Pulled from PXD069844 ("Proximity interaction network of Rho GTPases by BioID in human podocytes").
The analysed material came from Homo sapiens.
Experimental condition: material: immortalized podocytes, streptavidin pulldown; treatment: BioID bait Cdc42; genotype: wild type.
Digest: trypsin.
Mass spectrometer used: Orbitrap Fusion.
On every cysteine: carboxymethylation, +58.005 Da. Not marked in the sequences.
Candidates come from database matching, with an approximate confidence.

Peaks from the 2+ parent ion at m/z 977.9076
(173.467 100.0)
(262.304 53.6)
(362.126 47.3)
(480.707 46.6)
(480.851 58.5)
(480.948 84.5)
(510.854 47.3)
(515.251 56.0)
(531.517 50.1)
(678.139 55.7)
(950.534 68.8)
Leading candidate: LNQVCFDDDGTSSPQDR, 0.60
Matched peaks:
515.251  y4